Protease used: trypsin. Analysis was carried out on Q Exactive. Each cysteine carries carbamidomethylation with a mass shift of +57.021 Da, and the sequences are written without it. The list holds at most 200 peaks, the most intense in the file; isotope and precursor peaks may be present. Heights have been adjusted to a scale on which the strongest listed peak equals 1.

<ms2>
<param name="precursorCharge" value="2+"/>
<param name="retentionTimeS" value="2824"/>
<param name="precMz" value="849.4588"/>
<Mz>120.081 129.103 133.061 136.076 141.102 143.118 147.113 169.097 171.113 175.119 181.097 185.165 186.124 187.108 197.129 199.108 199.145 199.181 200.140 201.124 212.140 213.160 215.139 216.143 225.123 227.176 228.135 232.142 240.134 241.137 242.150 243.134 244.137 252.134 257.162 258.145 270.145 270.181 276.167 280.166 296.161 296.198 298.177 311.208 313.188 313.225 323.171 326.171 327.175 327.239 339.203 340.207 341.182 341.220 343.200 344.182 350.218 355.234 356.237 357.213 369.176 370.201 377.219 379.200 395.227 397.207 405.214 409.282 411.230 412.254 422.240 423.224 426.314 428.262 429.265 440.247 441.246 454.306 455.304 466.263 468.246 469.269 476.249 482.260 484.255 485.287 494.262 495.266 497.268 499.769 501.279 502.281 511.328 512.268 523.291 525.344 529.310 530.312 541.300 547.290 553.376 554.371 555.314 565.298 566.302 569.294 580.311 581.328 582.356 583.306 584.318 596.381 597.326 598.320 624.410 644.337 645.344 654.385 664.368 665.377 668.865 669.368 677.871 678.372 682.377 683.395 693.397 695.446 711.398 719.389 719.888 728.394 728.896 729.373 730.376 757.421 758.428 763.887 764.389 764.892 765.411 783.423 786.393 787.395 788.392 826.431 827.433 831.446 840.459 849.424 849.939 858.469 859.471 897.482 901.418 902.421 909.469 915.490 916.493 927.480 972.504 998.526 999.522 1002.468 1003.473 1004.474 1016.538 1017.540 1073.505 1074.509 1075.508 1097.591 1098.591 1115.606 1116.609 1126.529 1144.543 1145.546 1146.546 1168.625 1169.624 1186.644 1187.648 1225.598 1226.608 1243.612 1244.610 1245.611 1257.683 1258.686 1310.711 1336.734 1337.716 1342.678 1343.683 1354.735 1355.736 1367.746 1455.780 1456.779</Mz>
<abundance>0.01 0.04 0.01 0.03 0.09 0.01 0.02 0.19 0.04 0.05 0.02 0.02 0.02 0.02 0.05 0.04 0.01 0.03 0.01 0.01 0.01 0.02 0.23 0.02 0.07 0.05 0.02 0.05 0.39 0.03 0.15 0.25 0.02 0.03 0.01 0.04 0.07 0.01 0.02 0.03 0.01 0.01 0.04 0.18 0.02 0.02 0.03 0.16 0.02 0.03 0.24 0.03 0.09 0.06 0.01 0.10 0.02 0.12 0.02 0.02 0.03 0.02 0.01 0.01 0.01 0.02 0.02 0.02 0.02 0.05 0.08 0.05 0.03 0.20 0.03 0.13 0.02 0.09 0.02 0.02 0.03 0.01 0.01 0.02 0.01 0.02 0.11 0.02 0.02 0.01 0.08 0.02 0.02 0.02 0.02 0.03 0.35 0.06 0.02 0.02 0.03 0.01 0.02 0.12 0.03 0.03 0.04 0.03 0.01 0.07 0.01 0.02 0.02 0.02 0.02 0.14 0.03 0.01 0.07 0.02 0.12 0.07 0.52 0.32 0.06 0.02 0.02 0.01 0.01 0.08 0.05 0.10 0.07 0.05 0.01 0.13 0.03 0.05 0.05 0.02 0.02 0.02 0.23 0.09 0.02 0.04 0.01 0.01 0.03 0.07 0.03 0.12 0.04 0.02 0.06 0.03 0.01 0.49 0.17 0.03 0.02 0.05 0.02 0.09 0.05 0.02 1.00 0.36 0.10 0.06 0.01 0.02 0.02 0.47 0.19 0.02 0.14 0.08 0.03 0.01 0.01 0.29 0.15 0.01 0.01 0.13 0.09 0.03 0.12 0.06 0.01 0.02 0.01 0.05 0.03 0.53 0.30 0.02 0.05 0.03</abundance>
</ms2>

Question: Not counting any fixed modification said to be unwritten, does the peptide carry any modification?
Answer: No, none.

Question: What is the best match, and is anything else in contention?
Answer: ELTPAAVTGTLDTPVGR (secure)

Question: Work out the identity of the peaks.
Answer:
int PA-28 141.102
int AV-28 143.118
int PA 169.097
int AV 171.113
y1 175.119
int TP-18 181.097
int PV 197.129
int TP 199.108
int VT 201.124
a2 215.139
a2 M+1 216.143
b2-18 225.123
y2 232.142
int PAA 240.134
int PAA M+1 241.137
int AAV 242.150
b2 243.134
b2 M+1 244.137
int TPA-18 252.134
int VTG 258.145
int TPA 270.145
int TPV-18 280.166
int TPV 298.177
b3-18 326.171
b3-18 M+1 327.175
int PAAV 339.203
int PAAV M+1 340.207
int TPAA 341.182
int AAVT 343.200
b3 344.182
b4-18 423.224
y4 428.262
y4 M+1 429.265
int PAAVT 440.247
int PAAVT M+1 441.246
b5-18 494.262
b5-18 M+1 495.266
int PAAVTG 497.268
y10-18^2+ 499.769
b5 512.268
y5 529.310
y5 M+1 530.312
a6 555.314
b6-18 565.298
b6-18 M+1 566.302
b6 583.306
b6 M+1 584.318
y6 644.337
y6 M+1 645.344
a7 654.385
b7-18 664.368
b7-18 M+1 665.377
y14-18^2+ 668.865
y14-18^2+ M+1 669.368
y14^2+ 677.871
y14^2+ M+1 678.372
b7 682.377
y15-18^2+ 719.389
y15-18^2+ M+1 719.888
y15^2+ 728.394
y15^2+ M+1 728.896
y7 757.421
y7 M+1 758.428
b8-18 765.411
b8 783.423
y8 858.469
y8 M+1 859.471
y9-18 897.482
y9 915.490
y9 M+1 916.493
y10-18 998.526
y10-18 M+1 999.522
y10 1016.538
y10 M+1 1017.540
y11-18 1097.591
y11-18 M+1 1098.591
y11 1115.606
y11 M+1 1116.609
y12-18 1168.625
y12-18 M+1 1169.624
y12 1186.644
y12 M+1 1187.648
y13 1257.683
y13 M+1 1258.686
y14-18 1336.734
y14-17 1337.716
y14 1354.735
y14 M+1 1355.736
y15 1455.780
y15 M+1 1456.779